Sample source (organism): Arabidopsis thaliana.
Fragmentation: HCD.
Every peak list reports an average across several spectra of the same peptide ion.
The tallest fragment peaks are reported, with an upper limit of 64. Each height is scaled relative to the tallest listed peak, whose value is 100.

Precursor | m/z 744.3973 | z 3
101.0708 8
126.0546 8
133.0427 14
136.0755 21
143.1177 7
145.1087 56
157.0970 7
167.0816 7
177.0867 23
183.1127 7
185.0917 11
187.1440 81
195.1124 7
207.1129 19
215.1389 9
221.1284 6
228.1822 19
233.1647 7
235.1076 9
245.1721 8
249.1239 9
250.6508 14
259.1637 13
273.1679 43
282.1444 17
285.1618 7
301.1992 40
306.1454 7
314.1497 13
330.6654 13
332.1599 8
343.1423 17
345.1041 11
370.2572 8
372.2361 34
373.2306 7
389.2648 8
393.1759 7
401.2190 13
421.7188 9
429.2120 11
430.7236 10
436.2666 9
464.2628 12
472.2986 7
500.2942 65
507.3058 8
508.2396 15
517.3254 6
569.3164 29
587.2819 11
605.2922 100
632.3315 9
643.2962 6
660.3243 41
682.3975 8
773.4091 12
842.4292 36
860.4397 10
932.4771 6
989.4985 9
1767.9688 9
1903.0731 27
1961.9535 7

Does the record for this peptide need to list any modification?
Yes, this peptide carries an iTRAQ 4-plex tag on the N-terminus, carbamidomethylation on C4 and an iTRAQ 4-plex tag on K11.

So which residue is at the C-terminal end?
The residue is glycine (G).

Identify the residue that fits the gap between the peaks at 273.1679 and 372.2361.
For a gap of 99.0682, the match is valine (V), with residue mass 99.0684.

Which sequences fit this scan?
(itraq4)-QVQC(cam)ISFIAYK(itraq4)PPSFTG (near certain, 99%)

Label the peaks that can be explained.
605.2922 y6, 500.2942 b3, 145.1087 tag ion, 273.1679 b1, 660.3243 b4, 842.4292 b6-H2O, 372.2361 b2, 177.0867 y2, 136.0755 Imm-Y, 207.1129 int. SF-CO, 282.1444 int. PPS, 508.2396 y5, 133.0427 Imm-C(cam), 314.1497 int. PSF-H2O, 773.4091 b5, 185.0917 int. PS, 587.2819 y6-H2O, 429.2120 int. PPSF, 860.4397 b6, 235.1076 int. SF, 632.3315 a4, 989.4985 b7-H2O, 436.2666 int. YK(itraq4), 249.1239 int. FT, 101.0708 Imm-Q, 507.3058 int. AYK(itraq4), 370.2572 int. K(itraq4)P, 332.1599 int. PSF, 245.1721 a1, 393.1759 y4-H2O, 472.2986 a3, 306.1454 y3-H2O, 167.0816 int. PS-H2O, 195.1124 int. PP, 157.0970 int. PS-CO, 643.2962 b4-NH3, 221.1284 int. FT-CO

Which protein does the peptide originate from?
Ribulose bisphosphate carboxylase small subunit 1A, chloroplastic (RBCS-1A, P10795), residues 164 to 180.